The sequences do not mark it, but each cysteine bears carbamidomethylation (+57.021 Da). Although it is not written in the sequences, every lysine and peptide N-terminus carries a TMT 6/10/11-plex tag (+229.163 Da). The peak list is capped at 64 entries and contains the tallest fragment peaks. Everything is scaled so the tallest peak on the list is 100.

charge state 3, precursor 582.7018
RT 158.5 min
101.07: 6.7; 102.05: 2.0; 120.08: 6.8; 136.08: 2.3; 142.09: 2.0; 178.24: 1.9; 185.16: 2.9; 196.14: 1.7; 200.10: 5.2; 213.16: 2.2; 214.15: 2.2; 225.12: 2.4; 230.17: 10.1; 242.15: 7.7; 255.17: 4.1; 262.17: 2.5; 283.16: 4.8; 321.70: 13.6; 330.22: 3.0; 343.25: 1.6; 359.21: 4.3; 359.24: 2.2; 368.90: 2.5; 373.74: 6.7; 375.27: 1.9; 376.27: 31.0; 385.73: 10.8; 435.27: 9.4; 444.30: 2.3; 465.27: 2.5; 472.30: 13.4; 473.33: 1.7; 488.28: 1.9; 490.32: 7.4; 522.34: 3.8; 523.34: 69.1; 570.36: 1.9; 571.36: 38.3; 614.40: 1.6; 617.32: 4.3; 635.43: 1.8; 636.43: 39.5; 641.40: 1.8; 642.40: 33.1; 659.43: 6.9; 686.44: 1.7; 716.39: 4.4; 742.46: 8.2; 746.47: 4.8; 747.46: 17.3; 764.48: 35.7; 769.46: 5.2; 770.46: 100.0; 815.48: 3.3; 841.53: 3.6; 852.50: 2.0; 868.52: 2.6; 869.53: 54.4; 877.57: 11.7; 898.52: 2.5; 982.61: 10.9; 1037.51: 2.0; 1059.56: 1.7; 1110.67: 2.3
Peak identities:
| m/z | ion |
|---|---|
| 376.27 | y1 |
| 523.34 | y2 |
| 262.17 | y2^2 |
| 636.43 | y3 |
| 764.48 | y4 |
| 877.57 | y5 |
| 359.21 | b1 |
| 472.30 | b2 |
| 571.36 | b3 |
| 642.40 | b4 |
| 770.46 | b5 |
| 869.53 | b6 |
| 982.61 | b7 |
| 1110.67 | b8 |
| 746.47 | y4-18 |
| 747.46 | y4-17 |
| 852.50 | b6-17 |
| 444.30 | a2 |
| 614.40 | a4 |
| 742.46 | a5 |
| 841.53 | a6 |
| 185.16 | IV-28 internal |
| 200.10 | AQ internal |
| 213.16 | IV internal |
| 214.15 | IQ-28 internal |
| 242.15 | IQ internal |
| 101.07 | immonium Q |
| 102.05 | immonium E |
| 120.08 | immonium F |
| 230.17 | tag ion |
ID: EIVAQVIQLFK (confident)
Mods: only the fixed ones
Molecular formula: C77[13C]8H142N16[15N]2O20
Error: -1.2 ppm
Matched intensity: 81%
Bond coverage: 10 of 10
Species: Felis catus

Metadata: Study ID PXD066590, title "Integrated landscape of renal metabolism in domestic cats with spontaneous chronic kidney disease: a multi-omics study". The sample was obtained from Felis catus. Digest: trypsin. For these measurements the instrument was Orbitrap Fusion Lumos.